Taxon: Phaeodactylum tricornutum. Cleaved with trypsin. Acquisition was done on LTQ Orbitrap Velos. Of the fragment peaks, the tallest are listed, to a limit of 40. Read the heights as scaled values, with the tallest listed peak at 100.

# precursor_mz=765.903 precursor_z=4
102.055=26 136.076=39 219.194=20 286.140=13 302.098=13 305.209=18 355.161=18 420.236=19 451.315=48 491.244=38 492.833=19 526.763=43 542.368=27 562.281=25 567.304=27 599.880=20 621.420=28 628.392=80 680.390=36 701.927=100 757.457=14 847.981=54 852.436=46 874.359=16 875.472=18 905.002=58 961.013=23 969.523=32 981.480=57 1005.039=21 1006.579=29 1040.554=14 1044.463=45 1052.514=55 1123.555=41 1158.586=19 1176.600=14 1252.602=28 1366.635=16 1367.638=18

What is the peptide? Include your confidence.
(itraq8)-DFLGDEAAENYEFGDVTK(itraq8)K(itraq8), probability 99%

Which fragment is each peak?
102.055 immonium E; 136.076 immonium Y; 286.140 int(LGD); 302.098 int(GDE); 305.209 tag ion; 420.236 b(1); 451.315 y(1); 492.833 y(3)(2+); 542.368 y(4)(2+); 567.304 b(2); 599.880 y(5)(2+); 628.392 y(6)(2+); 680.390 b(3); 701.927 y(7)(2+); 847.981 y(9)(2+); 852.436 b(5); 905.002 y(10)(2+); 961.013 y(11)-NH3(2+); 969.523 y(11)(2+); 981.480 b(6); 1005.039 y(12)(2+); 1040.554 y(13)(2+); 1052.514 b(7); 1123.555 b(8); 1252.602 b(9); 1366.635 b(10); 1367.638 b(10) M+1

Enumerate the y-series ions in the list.
y1, y3, y4, y5, y6, y7, y9, y10, y11, y12 and y13.

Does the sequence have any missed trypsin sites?
Missed after K18; count 1.

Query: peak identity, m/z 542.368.
The signal at m/z 542.368 is annotated y(4)(2+): the last 4 residues (VTKK), charge 2+.

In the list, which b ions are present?
b1, b2, b3, b5, b6, b7, b8, b9 and b10.